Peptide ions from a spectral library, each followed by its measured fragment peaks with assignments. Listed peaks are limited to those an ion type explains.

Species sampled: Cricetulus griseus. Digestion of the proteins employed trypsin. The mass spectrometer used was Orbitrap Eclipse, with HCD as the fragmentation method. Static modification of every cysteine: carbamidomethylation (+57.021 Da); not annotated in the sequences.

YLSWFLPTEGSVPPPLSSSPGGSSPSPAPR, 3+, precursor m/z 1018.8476
837.927=100 y18++
1009.508=40 y11+
789.401=26 y17++
505.258=13 y11++
175.119=11 y1+
1674.845=11 y18+
1480.741=10 y16+
810.420=8 b6+
1362.674=7 b12-H2O+
1270.602=7 y14+
624.347=7 y6+
679.325=6 b5-H2O+
1577.789=6 y17+
405.251=6 internal PPPL
1183.571=6 y13+
1096.539=5 y12+
792.411=5 b6-H2O+
697.338=4 b5+
912.455=4 y10+
741.375=4 y16++ 13C
828.920=4 y18-H2O++
385.173=4 internal PTEG
571.273=4 internal PTEGSV
1381.687=3 b12+ 13C
492.282=3 internal PPPLS
1380.684=3 b12+
328.151=3 internal PTE
421.188=3 internal SWF
782.421=3 a6+
740.873=3 y16++
272.172=3 y2+
1263.605=3 b11-H2O+
534.274=2 internal LSWF
308.198=2 internal PPL
440.263=2 y4+
1137.555=2 b9+
711.380=2 y7+
201.124=2 internal LS
548.773=2 y12++
Chance of being right: 99%

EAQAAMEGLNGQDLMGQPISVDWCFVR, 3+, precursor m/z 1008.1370
1278.632=100 y10+
1068.495=47 y8+
640.321=25 y10++ 13C
882.394=25 y6+
767.367=24 y5+
639.820=23 y10++
1464.716=21 y12+ 13C
183.149=18 internal PI-CO
1463.713=15 y12+
471.220=14 b5+
981.461=13 y7+
175.119=13 y1+
453.209=12 b5-H2O+
602.261=11 b6+
311.135=11 b3-H2O+
211.144=10 internal PI
1181.580=10 y9+
731.305=9 b7+
1315.560=9 b13+
901.410=9 b9+
329.146=9 b3+
382.173=8 b4-H2O+
317.128=8 internal MGQ
581.287=7 y4+
1015.460=7 b10+
400.183=7 b4+
1595.755=7 y13+ 13C
298.176=5 internal PIS
788.325=5 b8+
512.272=5 internal PISVD
1428.643=5 b14+
695.344=4 y11-H2O++ 13C
421.256=4 y3+
584.249=4 b6-H2O+
415.157=4 internal NGQD
1446.681=4 y12-NH3+
200.103=4 internal AQ
1594.752=4 y13+
1298.541=4 b13-NH3+
280.166=4 internal PIS-H2O
713.295=4 b7-H2O+
301.114=4 internal GQD
271.140=3 internal AQA
694.843=3 y11-H2O++
1411.626=3 b14-NH3+
186.087=3 internal GQ
1389.672=3 y11-NH3+
Chance of being right: 99%

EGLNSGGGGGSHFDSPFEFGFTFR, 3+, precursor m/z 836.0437
1003.447=100 y19++
1046.963=82 y20++
774.394=59 y6+
1103.983=52 y21++
975.437=47 y18++ 13C
627.326=44 y5+
1147.559=40 y9+
1234.590=38 y10+
903.438=37 y7+
974.936=34 y18++
187.071=33 b2+
1349.618=33 y11+
175.119=27 y1+
424.187=27 internal FEF
1496.686=25 y12+
1038.456=22 y20-NH3++
946.424=22 y17++
483.220=21 b5-H2O+
817.376=21 y13++
1095.476=20 y21-NH3++
1050.504=19 y8+
396.189=17 b4-H2O+
574.283=15 y9++
169.061=15 b2-H2O+
202.082=15 internal SGG
282.145=13 b3-H2O+
1037.959=12 y20-H2O++
Chance of being right: 99%

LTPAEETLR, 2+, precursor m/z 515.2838
408.217=100 y7++
815.427=49 y7+
718.370=28 y6+
647.337=21 y5+
187.144=16 a2+
215.139=16 b2+
175.119=11 y1+
518.294=6 y4+
458.741=3 y8++
389.252=3 y3+
298.140=3 internal PAE
506.774=3 p-NH3++
Chance of being right: 99%

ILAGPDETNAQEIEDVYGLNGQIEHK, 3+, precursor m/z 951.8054
995.528=100 y9+
1158.592=99 y10+
199.181=82 a2+
227.176=71 b2+
825.423=50 y7+
1279.098=39 y23++ 13C
1314.115=39 y24++
1501.728=30 y13+
711.380=27 y6+
284.172=25 y2+
1239.587=24 b12+
1372.686=24 y12+
1250.086=24 y22++
413.215=23 y3+
1278.598=21 y23++
1079.524=19 y19++
1257.658=19 y11+
938.507=17 y8+
579.800=17 y10++
298.213=16 b3+
1144.549=14 y20++ 13C
1615.815=14 y14+ 13C
852.734=13 y23+++
526.300=12 y4+
982.483=12 b10+
1614.814=12 y14+
498.268=12 y9++
978.507=11 y9-NH3+
1743.852=11 y15+
213.087=11 internal PD
1141.569=11 y10-NH3+
242.150=11 internal QI
1305.608=11 y24-NH3++
358.162=10 internal IED
1029.002=10 y18++
395.204=10 y3-H2O+
245.077=10 internal DE
808.400=10 y7-NH3+
1270.089=9 y23-NH3++
1144.044=9 y20++
629.335=9 y11++
Chance of being right: 99%